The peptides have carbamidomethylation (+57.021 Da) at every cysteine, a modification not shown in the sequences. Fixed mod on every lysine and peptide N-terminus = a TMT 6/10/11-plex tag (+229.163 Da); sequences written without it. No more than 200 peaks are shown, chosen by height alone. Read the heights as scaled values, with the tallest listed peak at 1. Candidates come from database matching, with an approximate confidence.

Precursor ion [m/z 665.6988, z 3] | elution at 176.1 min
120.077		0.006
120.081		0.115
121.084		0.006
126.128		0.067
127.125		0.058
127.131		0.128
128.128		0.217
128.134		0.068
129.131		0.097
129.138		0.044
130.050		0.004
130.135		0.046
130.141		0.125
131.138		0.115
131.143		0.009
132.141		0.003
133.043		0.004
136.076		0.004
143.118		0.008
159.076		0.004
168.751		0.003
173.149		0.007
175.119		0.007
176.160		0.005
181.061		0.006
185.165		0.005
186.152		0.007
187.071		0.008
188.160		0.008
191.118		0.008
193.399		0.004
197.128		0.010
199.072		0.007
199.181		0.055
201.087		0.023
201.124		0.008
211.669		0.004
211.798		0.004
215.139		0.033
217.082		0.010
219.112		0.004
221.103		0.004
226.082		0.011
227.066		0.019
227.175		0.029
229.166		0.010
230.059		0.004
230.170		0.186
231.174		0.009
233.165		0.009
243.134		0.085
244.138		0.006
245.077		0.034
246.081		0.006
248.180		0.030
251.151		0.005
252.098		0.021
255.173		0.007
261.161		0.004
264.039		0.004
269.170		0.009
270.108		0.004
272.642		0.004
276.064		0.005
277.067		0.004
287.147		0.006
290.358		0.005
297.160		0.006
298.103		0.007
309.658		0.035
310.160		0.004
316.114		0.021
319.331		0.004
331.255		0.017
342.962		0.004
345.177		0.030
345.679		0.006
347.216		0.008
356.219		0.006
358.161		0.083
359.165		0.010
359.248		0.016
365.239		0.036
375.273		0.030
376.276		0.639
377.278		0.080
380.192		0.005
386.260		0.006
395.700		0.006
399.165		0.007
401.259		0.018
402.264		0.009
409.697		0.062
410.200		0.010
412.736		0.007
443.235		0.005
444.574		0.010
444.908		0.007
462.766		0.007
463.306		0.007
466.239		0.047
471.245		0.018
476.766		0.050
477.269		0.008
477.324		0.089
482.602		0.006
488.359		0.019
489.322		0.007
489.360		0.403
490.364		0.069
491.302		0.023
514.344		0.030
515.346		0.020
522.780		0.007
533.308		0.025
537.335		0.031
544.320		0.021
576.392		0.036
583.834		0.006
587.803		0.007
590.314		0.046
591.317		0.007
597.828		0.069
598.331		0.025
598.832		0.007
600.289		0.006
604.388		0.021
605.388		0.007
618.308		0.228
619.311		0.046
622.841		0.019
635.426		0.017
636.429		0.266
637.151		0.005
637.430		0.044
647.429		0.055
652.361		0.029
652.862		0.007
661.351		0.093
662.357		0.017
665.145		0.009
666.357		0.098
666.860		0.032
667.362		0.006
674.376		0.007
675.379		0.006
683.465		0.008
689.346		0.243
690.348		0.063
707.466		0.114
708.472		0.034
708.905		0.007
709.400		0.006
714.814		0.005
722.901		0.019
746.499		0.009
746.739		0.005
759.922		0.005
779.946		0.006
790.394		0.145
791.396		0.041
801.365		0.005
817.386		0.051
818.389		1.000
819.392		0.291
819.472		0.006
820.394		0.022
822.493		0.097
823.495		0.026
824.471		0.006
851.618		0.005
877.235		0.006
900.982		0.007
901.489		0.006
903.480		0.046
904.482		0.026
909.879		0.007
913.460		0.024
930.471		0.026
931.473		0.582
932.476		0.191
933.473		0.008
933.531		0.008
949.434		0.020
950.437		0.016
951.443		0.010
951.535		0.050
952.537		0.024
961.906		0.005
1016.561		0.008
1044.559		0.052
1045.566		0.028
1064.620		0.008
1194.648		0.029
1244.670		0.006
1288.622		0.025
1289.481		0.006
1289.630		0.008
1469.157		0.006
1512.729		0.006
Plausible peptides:
1. E(-h2o)NYAELLEDAFLK [probable]
Matched intensity: 80%
Source protein: Collagen alpha-1(VI) chain (COL6A1, P12109)
Measured neutral mass: 1994.075 Da
Residues whose order the peaks leave open: E1-Y3
Peak assignments: 818.389 [b5] | 376.276 [y1] | 931.473 [b6] | 489.360 [y2] | 819.392 [b5 isotope] | 636.429 [y3] | 689.346 [b4] | 618.308 [b3] | 128.128 [tag reporter] | 932.476 [b6 isotope] | 230.170 [whole tag] | 790.394 [a5] | 127.131 [tag reporter] | 130.141 [tag reporter] | 120.081 [F immonium] | 131.138 [tag reporter] | 707.466 [y4] | 129.131 [tag reporter] | 822.493 [y5] | 661.351 [a4] | 243.134 [internal EL] | 358.161 [internal LED] | 377.278 [y1 isotope] | 490.364 [y2 isotope] | 128.134 [tag reporter] | 126.128 [tag reporter] | 690.348 [b4 isotope] | 127.125 [tag reporter] | 199.181 [internal LL-CO] | 1044.559 [b7] | 951.535 [y6] | 619.311 [b3 isotope] | 903.480 [a6] | 130.135 [tag reporter] | 590.314 [a3] | 129.138 [tag reporter] | 637.430 [y3 isotope] | 791.396 [a5 isotope] | 245.077 [internal ED] | 708.472 [y4 isotope] | 215.139 [internal EL-CO] | 227.175 [internal LL] | 1045.566 [b7 isotope] | 904.482 [a6 isotope] | 823.495 [y5 isotope] | 1288.622 [b9] | 952.537 [y6 isotope] | 913.460 [b6-H2O] | 201.087 [internal AE] | 820.394 [b5 2nd isotope] | 316.114 [internal EDA] | 227.066 [internal ED-H2O] | 471.245 [internal LLED] | 662.357 [a4 isotope] | 359.248 [y1-NH3] | 359.165 [internal LED isotope] | 217.082 [internal ED-CO] | 233.165 [internal FL-CO] | 231.174 [whole tag isotope] | 131.143 [tag reporter] | 933.531 [y6-H2O] | 1289.630 [b9 isotope] | 191.118 [internal AF-CO] | 187.071 [internal DA] | 1016.561 [a7] | 933.473 [b6 2nd isotope] | 1064.620 [y7] | 298.103 [internal EDA-H2O] | 591.317 [a3 isotope] | 356.219 [internal ELL] | 244.138 [internal EL isotope] | 121.084 [F immonium isotope] | 246.081 [internal ED isotope] | 801.365 [b5-NH3] | 159.076 [internal DA-CO] | 136.076 [Y immonium] | 219.112 [internal AF] | 261.161 [internal FL] | 132.141 [tag reporter isotope]

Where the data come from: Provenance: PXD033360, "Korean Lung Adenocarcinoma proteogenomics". The biological material was derived from Homo sapiens. The peptides result from digestion with trypsin. Instrument: Q Exactive, HCD.